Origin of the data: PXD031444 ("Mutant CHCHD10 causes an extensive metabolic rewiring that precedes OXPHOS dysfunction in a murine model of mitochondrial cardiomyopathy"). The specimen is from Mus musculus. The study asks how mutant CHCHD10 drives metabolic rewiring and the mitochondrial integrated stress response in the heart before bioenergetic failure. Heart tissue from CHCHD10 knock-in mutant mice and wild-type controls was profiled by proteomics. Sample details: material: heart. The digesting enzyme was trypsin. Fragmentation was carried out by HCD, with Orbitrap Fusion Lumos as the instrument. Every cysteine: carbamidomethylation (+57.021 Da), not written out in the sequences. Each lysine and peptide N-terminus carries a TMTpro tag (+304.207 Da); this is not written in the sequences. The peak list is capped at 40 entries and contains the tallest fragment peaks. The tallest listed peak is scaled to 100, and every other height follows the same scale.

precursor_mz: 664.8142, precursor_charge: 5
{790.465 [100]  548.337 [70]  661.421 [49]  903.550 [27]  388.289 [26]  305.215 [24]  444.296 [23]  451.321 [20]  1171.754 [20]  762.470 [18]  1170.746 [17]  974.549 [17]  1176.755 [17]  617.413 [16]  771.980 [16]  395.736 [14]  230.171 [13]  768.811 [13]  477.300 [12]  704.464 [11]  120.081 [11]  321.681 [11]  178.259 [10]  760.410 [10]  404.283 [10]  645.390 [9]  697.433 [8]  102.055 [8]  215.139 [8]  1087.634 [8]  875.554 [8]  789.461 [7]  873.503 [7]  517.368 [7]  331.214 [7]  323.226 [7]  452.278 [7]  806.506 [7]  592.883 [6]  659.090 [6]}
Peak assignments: 451.321 (y1+); 704.464 (y4+); 617.413 (y6++); 444.296 (y7+++); 771.980 (y9++); 659.090 (y10+++); 697.433 (y11+++); 768.811 (y13+++); 806.506 (y14+++); 477.300 (b2+); 548.337 (b3+); 661.421 (b4+); 790.465 (b5+); 903.550 (b6+); 762.470 (a5+); 875.554 (a6+); 215.139 (int IT); 645.390 (int DKP); 102.055 (Imm-E); 305.215 (cleaved tag)
Best match: TAAIEIITLDKPDPPKGPVK
Confidence: 0.99
Alternatives: none close
Elemental formula: C128[13C]28H263N27[15N]8O41 | Calculated monoisotopic mass: 3319.0273 Da | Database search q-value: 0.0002 | Precursor neutral mass: 3319.035 Da